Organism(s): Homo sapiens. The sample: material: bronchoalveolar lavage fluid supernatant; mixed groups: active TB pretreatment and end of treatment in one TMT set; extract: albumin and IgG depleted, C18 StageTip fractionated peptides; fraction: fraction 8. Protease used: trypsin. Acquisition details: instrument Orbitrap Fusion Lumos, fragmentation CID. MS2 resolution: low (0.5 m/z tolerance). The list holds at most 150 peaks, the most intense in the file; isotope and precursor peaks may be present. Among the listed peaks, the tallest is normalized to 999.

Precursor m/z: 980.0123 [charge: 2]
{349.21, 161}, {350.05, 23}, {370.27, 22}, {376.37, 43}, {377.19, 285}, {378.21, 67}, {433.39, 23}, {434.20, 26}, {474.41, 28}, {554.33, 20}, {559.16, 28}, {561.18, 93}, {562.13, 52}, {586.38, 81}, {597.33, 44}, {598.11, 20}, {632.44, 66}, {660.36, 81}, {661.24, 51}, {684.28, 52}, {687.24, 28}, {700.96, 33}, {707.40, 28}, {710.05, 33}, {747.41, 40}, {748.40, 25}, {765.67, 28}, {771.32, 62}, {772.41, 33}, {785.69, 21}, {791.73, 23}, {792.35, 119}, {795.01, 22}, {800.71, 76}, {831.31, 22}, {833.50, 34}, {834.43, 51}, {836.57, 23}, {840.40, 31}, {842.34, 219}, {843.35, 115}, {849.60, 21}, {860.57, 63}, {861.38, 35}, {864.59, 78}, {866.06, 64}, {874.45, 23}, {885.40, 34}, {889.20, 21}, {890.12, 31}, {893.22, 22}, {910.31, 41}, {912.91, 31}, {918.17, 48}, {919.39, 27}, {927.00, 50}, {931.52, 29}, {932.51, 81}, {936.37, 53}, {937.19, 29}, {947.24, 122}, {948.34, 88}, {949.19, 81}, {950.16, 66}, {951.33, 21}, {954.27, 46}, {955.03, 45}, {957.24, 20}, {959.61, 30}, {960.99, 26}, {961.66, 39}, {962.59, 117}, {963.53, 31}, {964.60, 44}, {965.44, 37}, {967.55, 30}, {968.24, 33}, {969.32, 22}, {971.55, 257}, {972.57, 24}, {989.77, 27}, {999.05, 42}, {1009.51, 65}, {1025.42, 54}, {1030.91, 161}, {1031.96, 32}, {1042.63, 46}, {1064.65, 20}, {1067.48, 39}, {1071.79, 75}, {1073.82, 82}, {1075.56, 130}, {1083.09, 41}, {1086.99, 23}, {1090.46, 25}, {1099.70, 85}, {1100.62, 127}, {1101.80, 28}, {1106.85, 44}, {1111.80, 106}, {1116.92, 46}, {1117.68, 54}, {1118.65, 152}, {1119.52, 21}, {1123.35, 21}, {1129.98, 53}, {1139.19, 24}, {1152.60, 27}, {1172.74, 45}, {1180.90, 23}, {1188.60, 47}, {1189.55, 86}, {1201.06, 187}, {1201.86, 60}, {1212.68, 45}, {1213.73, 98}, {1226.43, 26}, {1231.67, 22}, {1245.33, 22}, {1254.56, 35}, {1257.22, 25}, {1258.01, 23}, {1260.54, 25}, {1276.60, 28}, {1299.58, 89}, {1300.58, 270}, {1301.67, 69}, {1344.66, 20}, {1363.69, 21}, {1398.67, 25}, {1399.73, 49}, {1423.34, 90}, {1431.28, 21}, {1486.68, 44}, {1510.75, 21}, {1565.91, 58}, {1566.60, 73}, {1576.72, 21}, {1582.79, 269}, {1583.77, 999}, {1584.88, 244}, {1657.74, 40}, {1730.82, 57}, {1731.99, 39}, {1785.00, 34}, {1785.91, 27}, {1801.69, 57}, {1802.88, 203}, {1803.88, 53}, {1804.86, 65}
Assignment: (+229.16)-FPSVSLQEASSFFQR (0.99)
Mods: a TMT 6/10/11-plex tag on the N-terminus | Monoisotopic mass: 1958.0101 Da | Protein match: Proline-rich protein 4 (PRR4, Q16378) | Protein positions: 107-121 | Neutral mass: 1958.010 Da
Interpreted peaks: 349.21 a1, 377.19 b1, 378.21 b1 M+1, 561.18 b3, 597.33 y4, 632.44 a4, 660.36 b4, 684.28 y5, 747.41 b5, 748.40 b5 M+1, 771.32 y6, 772.41 y6 M+1, 792.35 y14²⁺, 842.34 y7, 843.35 y7 M+1, 860.57 b6, 861.38 b6 M+1, 1100.62 b8-NH3, 1101.80 b8-NH3 M+1, 1117.68 b8, 1188.60 b9, 1299.58 y11, 1344.66 b11-H2O, 1398.67 y12, 1582.79 y14, 1785.00 b14, 1785.91 b14 M+1